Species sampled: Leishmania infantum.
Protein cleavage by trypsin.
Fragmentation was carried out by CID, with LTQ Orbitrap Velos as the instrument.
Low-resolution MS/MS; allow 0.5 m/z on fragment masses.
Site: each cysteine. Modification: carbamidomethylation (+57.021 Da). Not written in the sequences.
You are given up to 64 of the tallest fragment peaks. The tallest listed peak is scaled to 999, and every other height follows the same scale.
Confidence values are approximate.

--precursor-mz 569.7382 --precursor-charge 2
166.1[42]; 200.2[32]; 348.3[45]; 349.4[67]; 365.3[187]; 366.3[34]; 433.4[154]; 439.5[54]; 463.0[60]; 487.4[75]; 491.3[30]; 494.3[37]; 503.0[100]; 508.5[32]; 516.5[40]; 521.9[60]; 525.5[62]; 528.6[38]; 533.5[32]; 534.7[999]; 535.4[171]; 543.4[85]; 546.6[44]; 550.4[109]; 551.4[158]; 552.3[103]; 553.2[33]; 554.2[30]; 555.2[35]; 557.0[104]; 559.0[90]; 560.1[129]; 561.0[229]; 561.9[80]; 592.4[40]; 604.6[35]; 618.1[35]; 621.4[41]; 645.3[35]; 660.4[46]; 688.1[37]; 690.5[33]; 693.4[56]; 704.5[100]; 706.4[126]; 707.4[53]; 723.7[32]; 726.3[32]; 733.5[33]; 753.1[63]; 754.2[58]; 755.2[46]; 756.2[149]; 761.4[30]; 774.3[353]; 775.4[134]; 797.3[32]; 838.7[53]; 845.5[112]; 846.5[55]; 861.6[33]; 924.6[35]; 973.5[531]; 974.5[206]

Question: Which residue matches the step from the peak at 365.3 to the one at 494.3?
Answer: Observed 129.0, residue mass 129.0, matched to glutamate (E).

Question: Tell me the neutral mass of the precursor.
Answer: 1137.462 Da. Working: subtract the proton mass 1.00728 from the m/z, then multiply by 2.

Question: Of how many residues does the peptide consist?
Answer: Length: 10 residues.

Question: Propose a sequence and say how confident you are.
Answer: YGPDPDEAQF
Confidence: 98%

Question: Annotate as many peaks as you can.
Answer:
166.1,y1
348.3,y3-NH3
365.3,y3
366.3,y3 isotope
433.4,b4
494.3,y4
561.0,parent-H2O++
645.3,b6
706.4,y6
707.4,y6 isotope
774.3,b7
775.4,b7 isotope
845.5,b8
846.5,b8 isotope
973.5,b9
974.5,b9 isotope

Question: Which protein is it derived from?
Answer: 9,11-endoperoxide prostaglandin H2 reductase (LINF_310029700, A0A6L0XW33), residues 275 to 284.